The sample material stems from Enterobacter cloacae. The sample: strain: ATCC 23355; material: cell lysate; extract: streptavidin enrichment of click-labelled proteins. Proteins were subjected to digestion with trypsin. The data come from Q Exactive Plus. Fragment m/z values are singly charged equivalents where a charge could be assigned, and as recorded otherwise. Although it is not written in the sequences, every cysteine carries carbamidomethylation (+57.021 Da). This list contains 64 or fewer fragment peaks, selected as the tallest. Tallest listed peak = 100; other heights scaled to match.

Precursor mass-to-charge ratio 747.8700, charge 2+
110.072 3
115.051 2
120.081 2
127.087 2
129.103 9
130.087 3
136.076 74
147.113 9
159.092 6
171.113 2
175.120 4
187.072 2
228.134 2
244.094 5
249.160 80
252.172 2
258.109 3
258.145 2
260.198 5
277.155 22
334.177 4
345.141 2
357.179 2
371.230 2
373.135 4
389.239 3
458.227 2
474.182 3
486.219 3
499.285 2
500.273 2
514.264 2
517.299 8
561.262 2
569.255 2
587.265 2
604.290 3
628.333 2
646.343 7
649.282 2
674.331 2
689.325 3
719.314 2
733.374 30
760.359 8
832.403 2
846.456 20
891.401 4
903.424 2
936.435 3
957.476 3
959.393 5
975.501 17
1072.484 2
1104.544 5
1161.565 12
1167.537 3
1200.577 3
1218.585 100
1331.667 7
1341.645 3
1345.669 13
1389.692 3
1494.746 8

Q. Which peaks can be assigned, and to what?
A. 147.113 (y1), 260.198 (y2), 389.239 (y3), 517.299 (y4), 646.343 (y5), 733.374 (y6), 846.456 (y7), 975.501 (y8), 1104.544 (y9), 1161.565 (y10), 1218.585 (y11), 1331.667 (y12), 277.155 (b2), 334.177 (b3), 649.282 (b6), 129.103 (y1-H2O), 130.087 (y1-NH3), 371.230 (y3-H2O), 499.285 (y4-H2O), 500.273 (y4-NH3), 628.333 (y5-H2O), 1200.577 (y11-H2O), 249.160 (a2), 115.051 (int. GG), 171.113 (int. LG), 187.072 (int. GE), 228.134 (int. LGG), 244.094 (int. GGE), 258.109 (int. EQ), 345.141 (int. SEQ), 357.179 (int. LGGE), 373.135 (int. GGEE), 458.227 (int. LSEQ), 474.182 (int. SEQE), 136.076 (imm. Y)

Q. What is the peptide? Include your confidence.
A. YLGGEELSEQEIK (firm)